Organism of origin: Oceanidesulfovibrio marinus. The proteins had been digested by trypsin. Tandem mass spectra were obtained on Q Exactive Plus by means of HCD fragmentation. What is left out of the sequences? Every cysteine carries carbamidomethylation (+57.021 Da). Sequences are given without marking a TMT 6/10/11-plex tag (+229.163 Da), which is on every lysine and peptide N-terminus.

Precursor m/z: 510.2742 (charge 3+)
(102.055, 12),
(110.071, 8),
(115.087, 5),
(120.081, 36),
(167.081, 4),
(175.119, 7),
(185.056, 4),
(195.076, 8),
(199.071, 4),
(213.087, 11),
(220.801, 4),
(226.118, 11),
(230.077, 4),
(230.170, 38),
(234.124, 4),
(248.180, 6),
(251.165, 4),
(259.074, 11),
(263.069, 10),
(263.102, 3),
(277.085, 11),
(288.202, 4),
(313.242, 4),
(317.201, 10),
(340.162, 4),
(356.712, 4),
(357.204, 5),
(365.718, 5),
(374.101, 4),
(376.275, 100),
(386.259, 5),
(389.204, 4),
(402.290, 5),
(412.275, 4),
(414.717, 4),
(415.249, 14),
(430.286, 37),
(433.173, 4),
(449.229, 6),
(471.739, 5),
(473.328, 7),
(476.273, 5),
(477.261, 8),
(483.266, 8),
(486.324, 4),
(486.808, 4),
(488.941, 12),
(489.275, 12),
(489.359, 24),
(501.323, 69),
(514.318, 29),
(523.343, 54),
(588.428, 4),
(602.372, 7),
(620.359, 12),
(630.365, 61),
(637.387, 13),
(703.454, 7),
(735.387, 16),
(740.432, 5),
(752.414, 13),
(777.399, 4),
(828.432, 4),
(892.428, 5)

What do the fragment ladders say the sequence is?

The precursor's neutral mass is 1527.801 Da, given m/z 510.2742 and charge 3+.

y series, read from the C-terminus, starting from water plus a proton (19.018):
y1 376.275: +357.257 = K(+229.16)
y2 523.343: +147.068 = F
y3 637.387: +114.044 = N
y4 752.414: +115.027 = D
Intact peptide (MH+) less the final y ion: 776.39 = an unresolved gap

b ions read from the N-terminal end; the starting point is a proton (1.007):
b1 317.201: +316.194 = S with the terminal +229.16
b2 430.286: +113.085 = L/I
b3 501.323: +71.037 = A
b4 630.365: +129.042 = E
b5 777.399: +147.034 = M(+15.99)
b6 892.428: +115.029 = D
From: last b ion; to: whole peptide (MH+ - H2O); difference: 618.37 = an unresolved gap

The matched sequence, SLAEM(+15.99)DNFK, has a theoretical mass of 1527.801 Da. The ladders do not distinguish L from I.

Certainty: 0.99
Annotation: 376.275 y1 | 523.343 y2 | 637.387 y3 | 752.414 y4 | 317.201 b1 | 430.286 b2 | 501.323 b3 | 630.365 b4 | 777.399 b5 | 892.428 b6 | 620.359 y3-NH3 | 735.387 y4-NH3 | 412.275 b2-H2O | 828.432 b6-CH4SO | 402.290 a2 | 473.328 a3 | 602.372 a4 | 488.941 parent-CH4SO^3 | 230.077 internal-DN | 259.074 internal-EM(+15.99)-H2O | 263.069 internal-M(+15.99)D | 277.085 internal-EM(+15.99) | 102.055 immonium E | 120.081 immonium F | 230.170 whole tag | 489.275 parent-CH4SO^3+i